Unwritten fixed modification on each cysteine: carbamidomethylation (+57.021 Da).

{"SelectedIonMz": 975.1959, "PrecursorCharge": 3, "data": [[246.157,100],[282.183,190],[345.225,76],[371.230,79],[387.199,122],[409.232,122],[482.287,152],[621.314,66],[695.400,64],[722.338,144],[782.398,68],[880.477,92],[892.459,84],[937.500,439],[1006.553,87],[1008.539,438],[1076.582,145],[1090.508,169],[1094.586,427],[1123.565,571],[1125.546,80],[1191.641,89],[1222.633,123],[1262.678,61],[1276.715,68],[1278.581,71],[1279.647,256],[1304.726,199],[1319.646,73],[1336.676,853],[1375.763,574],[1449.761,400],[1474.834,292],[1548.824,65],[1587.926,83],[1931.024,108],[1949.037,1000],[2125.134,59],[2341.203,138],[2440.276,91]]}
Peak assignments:
y2+ +AR	246.157
y3+ +V	345.225
y4+ +H	482.287
y6+ +NV	695.400
y8+ +GQ	880.477
y9+ +G	937.500
y10+ +A	1008.539
y11+ +D	1123.565
y12+ +V	1222.633
y13+ +G	1279.647
y14+ +G	1336.676
y15+ +L	1449.761
y16+ +V	1548.824
y22+	2125.134
y24+ +SE	2341.203
y25+ +V	2440.276
b4+	371.230
b11+	1094.586
b12+ +P	1191.641
b13+ +L	1304.726
b14+ +A	1375.763
b15+ +V	1474.834
b16+ +L	1587.926
y14-NH3+	1319.646
b3-H2O+	282.183
b11-H2O+	1076.582
Interpretation: LSVALVSEHASPLAVLGGVDAGGQNVHVAR
Probability correct: 99%
Chemical formula: C127H211N39O40; Theoretical neutral mass: 2922.5676 Da; Matched intensity: 73%; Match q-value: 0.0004; From protein: D-inositol 3-phosphate glycosyltransferase (mshA1, A0ABY3YWS4); Taxon: Streptomyces rimosus; Precursor neutral mass: 2922.566 Da

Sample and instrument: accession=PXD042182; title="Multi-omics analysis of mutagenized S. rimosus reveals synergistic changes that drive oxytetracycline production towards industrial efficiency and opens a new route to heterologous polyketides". Species: Streptomyces rimosus subsp. rimosus. The enzyme used for digestion was trypsin. Spectra from Q Exactive HF. The software merged each recognised isotope cluster into one peak at charge 1.